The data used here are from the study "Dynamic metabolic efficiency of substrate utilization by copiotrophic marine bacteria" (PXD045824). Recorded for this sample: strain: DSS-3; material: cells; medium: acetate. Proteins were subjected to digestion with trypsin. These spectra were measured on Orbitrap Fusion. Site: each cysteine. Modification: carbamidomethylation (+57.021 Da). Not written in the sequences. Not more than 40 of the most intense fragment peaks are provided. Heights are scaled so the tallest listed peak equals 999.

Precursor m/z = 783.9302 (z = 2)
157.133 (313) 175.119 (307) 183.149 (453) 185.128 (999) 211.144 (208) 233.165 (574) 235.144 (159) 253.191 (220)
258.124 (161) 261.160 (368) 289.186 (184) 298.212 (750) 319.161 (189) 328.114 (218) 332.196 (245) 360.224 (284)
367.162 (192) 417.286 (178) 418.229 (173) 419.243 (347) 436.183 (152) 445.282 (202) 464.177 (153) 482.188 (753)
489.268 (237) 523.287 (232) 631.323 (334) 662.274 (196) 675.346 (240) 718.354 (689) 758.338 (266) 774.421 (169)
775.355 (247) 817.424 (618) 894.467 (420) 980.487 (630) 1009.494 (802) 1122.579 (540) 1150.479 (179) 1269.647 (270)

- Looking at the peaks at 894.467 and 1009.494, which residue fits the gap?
  The gap is 115.027, which matches aspartate (D), residue mass 115.027.

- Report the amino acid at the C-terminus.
  K, that is, lysine.

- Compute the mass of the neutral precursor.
  Using (m/z − 1.00728) × 2, the mass is 1565.846 Da.

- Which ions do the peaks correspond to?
  a2 at 157.133, b2 at 185.128, y3 at 289.186, b3 at 298.212, int(ALF) at 332.196, y4 at 360.224, a4 at 417.286, b4 at 445.282, y5 at 523.287, y9 at 894.467, y10 at 1009.494, y11 at 1122.579, y12 at 1269.647

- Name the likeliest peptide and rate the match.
  1) LALFIDGSNLYAAAK, probability 99%
Apparently also in the isolation window: GVPISPFDGHGQPYHIAGSDASGIVWAVGDK [z=4] - y3 at 319.161, y4 at 418.229, y5 at 489.268, y6 at 675.346